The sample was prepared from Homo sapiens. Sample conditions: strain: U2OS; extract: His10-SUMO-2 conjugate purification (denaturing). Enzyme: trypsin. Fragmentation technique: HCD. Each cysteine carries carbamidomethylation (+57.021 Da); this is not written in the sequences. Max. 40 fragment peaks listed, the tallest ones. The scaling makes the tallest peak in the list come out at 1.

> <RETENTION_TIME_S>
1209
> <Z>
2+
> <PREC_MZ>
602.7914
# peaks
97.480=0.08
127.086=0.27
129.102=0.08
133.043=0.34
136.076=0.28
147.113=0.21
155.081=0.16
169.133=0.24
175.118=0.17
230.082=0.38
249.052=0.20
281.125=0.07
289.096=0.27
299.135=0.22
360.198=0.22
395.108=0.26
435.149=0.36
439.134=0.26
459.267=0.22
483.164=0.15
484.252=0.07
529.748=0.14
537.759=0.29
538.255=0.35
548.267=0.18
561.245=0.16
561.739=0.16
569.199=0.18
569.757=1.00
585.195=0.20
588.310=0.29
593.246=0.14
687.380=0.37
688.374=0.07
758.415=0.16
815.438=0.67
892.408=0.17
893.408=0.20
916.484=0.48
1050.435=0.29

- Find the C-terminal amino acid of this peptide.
  R, that is, arginine.

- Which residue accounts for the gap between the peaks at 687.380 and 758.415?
  Subtraction gives 71.035, which matches the residue mass of alanine (A) (71.037).

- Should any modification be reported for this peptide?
  Nope.

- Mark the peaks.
  175.118 y1, 360.198 y3, 459.267 y4, 588.310 y5, 687.380 y6, 758.415 y7, 815.438 y8, 916.484 y9, 289.096 b3, 133.043 immonium C(cam)

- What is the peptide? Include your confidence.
    GACTGAVEVGQR (0.99)

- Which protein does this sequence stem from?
  Transcriptional repressor RHIT (ZNF205, O95201), residues 195 to 206.